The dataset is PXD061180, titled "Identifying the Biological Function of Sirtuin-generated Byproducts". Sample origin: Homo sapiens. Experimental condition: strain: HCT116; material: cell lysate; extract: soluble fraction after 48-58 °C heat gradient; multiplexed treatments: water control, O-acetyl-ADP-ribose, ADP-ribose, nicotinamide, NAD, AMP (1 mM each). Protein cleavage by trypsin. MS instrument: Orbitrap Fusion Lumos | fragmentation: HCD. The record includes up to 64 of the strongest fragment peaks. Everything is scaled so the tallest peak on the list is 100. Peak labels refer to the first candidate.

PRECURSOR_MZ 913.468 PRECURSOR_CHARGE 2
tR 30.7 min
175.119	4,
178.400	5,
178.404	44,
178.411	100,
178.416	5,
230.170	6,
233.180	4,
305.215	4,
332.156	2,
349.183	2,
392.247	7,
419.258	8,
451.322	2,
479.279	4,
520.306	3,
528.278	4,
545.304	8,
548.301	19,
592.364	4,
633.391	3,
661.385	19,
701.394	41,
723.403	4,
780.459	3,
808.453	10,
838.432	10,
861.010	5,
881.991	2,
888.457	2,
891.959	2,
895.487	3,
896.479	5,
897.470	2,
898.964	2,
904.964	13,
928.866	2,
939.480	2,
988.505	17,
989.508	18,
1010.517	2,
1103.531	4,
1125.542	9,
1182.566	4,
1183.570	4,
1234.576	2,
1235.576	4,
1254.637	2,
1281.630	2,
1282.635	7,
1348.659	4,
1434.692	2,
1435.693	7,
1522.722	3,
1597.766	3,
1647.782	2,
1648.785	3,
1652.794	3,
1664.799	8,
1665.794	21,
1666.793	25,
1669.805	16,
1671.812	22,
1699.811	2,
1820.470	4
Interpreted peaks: 175.12 y1 +R | 349.18 y3 +SS | 545.30 y5 +PV | 701.39 y7 +GV | 988.51 y10 +TAD | 1103.53 y11 +D | 1234.58 y12 +M | 1434.69 y14 +SL | 392.25 b1 +[+304.2071]-S | 479.28 b2 +S | 592.36 b3 +L | 723.40 b4 +M | 838.43 b5 +D | 939.48 b6 +T | 1010.52 b7 +A | 1125.54 b8 +D | 1182.57 b9 +G | 1281.63 b10 +V | 332.16 y3-NH3 | 528.28 y5-NH3 | 305.22 cleaved tag | 989.51 y10 isotope | 1183.57 b9 isotope
Best match: [+304.2071]-SSLMDTADGVPVSSR (prob. 0.99)
Calculated mass: 1824.9212 Da; Share of listed intensity explained: 29%; From protein: Disco-interacting protein 2 homolog B (DIP2B, Q9P265); Residues: 258-272